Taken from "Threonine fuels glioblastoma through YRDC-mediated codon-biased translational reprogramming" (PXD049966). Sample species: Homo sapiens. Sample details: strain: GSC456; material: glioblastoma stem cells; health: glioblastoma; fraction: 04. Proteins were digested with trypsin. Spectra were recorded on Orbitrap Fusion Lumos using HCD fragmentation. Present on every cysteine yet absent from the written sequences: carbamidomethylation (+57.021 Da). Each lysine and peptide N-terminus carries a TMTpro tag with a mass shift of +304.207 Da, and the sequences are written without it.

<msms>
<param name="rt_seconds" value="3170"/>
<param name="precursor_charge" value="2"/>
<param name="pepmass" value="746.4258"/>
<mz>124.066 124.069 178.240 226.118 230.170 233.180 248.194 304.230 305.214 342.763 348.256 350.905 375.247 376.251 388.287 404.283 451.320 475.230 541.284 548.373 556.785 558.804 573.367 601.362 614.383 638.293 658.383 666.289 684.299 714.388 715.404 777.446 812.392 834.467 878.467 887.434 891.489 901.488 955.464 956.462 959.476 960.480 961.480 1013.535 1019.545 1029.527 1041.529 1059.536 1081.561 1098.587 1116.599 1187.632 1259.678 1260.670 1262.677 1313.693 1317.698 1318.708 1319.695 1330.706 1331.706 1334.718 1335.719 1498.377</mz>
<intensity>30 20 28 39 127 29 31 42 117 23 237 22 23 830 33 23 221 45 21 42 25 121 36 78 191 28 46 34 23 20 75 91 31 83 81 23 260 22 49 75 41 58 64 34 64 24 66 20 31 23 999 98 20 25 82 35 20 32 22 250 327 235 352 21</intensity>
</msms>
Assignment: APQGGYYK - 0.99
Mods: only the fixed ones
Formula: C57[13C]14H108N12[15N]4O18
Error: -0.5 ppm
Cleavages seen: 7 of 7
Taxon: Homo sapiens
Order taken from the database: none
Labelled peaks: 1116.60 (y7) | 376.25 (b1) | 891.49 (y5) | 348.26 (a1) | 451.32 (y1) | 614.38 (y2) | 558.80 (y7^2) | 305.21 (whole tag) | 777.45 (y3) | 834.47 (y4) | 878.47 (b6) | 601.36 (b3) | 715.40 (b5) | 1041.53 (b7) | 1019.55 (y6) | 658.38 (b4) | 226.12 (internal PQ) | 573.37 (a3) | 1013.54 (a7) | 666.29 (internal PQGGYY)